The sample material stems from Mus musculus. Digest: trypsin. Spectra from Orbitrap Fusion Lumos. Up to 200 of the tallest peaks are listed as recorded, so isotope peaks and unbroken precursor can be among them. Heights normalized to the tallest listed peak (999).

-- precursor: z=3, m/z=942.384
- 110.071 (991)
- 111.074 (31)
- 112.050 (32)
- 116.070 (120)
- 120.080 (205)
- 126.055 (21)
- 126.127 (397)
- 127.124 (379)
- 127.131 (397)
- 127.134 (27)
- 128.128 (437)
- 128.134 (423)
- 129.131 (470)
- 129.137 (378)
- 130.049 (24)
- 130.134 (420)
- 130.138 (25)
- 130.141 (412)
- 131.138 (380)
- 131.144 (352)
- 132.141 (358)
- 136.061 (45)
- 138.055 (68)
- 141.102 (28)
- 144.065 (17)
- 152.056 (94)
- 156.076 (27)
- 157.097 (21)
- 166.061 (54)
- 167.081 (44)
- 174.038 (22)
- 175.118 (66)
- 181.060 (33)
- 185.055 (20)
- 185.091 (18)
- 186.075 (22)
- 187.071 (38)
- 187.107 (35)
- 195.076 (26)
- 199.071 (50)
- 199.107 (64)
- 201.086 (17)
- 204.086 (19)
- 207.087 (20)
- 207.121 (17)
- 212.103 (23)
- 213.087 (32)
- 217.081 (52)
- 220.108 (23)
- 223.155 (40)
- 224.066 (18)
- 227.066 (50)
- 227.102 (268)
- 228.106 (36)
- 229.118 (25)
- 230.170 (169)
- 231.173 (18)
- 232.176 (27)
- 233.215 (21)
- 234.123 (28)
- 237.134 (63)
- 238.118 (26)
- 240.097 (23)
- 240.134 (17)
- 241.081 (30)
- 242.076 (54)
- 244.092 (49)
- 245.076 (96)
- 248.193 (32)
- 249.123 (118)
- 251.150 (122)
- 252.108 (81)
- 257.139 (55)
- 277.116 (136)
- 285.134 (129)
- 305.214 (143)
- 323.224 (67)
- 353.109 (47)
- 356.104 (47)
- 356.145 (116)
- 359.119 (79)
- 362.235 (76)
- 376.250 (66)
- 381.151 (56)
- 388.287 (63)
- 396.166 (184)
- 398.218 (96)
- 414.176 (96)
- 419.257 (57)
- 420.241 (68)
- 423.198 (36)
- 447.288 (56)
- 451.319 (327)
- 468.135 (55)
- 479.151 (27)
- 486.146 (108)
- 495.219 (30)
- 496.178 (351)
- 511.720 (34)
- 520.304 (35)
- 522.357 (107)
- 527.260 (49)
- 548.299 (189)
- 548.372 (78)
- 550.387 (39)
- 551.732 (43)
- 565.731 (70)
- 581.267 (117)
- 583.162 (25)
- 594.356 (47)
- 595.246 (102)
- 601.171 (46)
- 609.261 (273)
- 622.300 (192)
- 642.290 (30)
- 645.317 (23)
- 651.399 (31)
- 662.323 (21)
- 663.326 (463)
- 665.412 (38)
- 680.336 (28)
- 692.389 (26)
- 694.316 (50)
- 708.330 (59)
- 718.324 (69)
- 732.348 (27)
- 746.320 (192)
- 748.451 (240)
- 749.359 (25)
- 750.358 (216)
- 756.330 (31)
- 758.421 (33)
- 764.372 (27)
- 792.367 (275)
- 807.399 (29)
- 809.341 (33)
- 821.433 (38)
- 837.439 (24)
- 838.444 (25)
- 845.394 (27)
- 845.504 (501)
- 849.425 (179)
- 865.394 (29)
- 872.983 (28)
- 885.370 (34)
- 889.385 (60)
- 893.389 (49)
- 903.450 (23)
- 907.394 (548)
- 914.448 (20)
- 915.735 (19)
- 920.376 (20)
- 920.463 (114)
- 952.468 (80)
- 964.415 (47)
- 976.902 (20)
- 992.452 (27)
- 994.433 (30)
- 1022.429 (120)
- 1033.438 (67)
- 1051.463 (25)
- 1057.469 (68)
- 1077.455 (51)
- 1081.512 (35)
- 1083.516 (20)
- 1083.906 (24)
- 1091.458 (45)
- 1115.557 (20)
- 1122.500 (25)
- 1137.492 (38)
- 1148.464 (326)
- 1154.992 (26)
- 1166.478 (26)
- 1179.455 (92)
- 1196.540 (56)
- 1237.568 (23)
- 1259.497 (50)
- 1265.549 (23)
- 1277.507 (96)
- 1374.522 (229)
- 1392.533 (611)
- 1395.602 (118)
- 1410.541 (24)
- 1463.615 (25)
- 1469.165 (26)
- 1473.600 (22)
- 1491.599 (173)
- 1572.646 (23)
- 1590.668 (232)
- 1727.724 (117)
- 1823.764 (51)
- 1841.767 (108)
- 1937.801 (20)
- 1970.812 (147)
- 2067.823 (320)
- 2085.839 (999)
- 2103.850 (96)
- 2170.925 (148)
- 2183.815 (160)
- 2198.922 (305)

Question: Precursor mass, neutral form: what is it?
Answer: 2824.130 Da, obtained as 3 × (m/z − 1.00728).

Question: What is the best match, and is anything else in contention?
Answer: [TMTpro]-GGEDEDGS[Phospho]DEDVVHNEDIHFEP [0.99]

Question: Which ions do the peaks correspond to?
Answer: 116.070 y(1) +P, 1137.492 y(9), 362.235 b(1) +[TMTpro]-G, 419.257 b(2) +G, 548.299 b(3) +E, 663.326 b(4) +D, 792.367 b(5) +E, 907.394 b(6) +D, 964.415 b(7) +G, 2183.815 b(17), 227.102 y(2)-H2O, 645.317 b(4)-H2O, 889.385 b(6)-H2O, 1033.438 b(8)-H3PO4, 1148.464 b(9)-H3PO4, 1277.507 b(10)-H3PO4, 1392.533 b(11)-H3PO4, 1491.599 b(12)-H3PO4, 1590.668 b(13)-H3PO4, 1727.724 b(14)-H3PO4, 1841.767 b(15)-H3PO4, 1970.812 b(16)-H3PO4, 2085.839 b(17)-H3PO4, 1083.906 b(17)-NH3^2, 2198.922 b(18)-H3PO4, 520.304 a(3), 764.372 a(5), 187.071 int GE, 217.081 int ED-CO, 223.155 int IH-CO, 227.066 int ED-H2O, 229.118 int DI, 237.134 int VH, 244.092 int NE, 245.076 int ED, 249.123 int FE-CO, 251.150 int IH, 252.108 int HN, 257.139 int HF-CO, 277.116 int FE, 285.134 int HF, 359.119 int NED, 381.151 int HNE, 396.166 int HFE-H2O, 398.218 int IHF, 414.176 int HFE, 495.219 int EDIH, 496.178 int HNED, 527.260 int IHFE, 110.071 imm. H, 120.080 imm. F, 305.214 whole tag, 126.127 reporter ion, 127.124 reporter ion, 127.131 reporter ion, 127.134 reporter ion, 128.128 reporter ion, 128.134 reporter ion, 129.131 reporter ion, 129.137 reporter ion, 130.134 reporter ion, 130.138 reporter ion, 130.141 reporter ion, 131.138 reporter ion, 131.144 reporter ion, 132.141 reporter ion, 111.074 imm. H iso1, 228.106 y(2)-H2O iso1

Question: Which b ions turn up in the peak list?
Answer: b1, b2, b3, b4, b5, b6, b7 and b17.

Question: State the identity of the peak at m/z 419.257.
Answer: It is b(2) at m/z 419.257: the first 2 residues (GG), charge 1+.